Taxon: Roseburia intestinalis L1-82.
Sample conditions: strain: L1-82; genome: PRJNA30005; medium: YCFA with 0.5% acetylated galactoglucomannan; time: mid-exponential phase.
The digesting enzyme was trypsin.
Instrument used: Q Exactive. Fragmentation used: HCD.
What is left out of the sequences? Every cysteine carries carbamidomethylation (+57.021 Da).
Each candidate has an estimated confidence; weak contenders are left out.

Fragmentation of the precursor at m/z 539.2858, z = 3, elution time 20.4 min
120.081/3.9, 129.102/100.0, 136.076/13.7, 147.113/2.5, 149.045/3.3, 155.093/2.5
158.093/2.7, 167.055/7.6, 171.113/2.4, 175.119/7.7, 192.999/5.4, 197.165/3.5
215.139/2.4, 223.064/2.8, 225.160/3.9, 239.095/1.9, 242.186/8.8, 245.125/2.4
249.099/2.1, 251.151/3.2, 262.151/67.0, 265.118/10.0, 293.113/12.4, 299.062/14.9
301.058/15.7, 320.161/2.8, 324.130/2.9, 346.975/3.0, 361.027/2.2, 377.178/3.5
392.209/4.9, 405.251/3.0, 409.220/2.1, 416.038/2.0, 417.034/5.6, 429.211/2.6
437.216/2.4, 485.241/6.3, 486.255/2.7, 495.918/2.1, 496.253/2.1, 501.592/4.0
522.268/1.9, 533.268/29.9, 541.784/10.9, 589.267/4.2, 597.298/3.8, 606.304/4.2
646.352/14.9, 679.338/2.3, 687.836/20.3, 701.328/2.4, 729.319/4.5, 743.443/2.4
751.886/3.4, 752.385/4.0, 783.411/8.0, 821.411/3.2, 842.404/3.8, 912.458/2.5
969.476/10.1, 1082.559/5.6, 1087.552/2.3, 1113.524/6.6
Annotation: 136.076: imm. Y | 158.093: y1-NH3 | 171.113: internal LG | 175.119: y1 | 225.160: b2-NH3 | 242.186: b2 | 245.125: y2-NH3 | 251.151: internal HL | 262.151: y2 | 265.118: internal YE-CO | 293.113: internal YE | 324.130: internal GEH | 377.178: y3 | 392.209: y7(2+) | 405.251: b3 | 437.216: internal LGEH | 485.241: y9(2+) | 501.592: y13(3+) | 533.268: y5 | 541.784: y10(2+) | 597.298: y11-H2O(2+) | 606.304: y11(2+) | 646.352: y6 | 687.836: y12(2+) | 751.886: y13(2+) | 752.385: y13(2+) isotope | 783.411: y7 | 912.458: y8 | 969.476: y9 | 1082.559: y10
Proposed peptides:
- LKYELGEHLGVDSR [99%]
Mods: none
Elemental formula: C71H114N20O23
Monoisotopic mass: 1614.8366 Da
Precursor mass error: -0.6 ppm
Intensity explained: 55%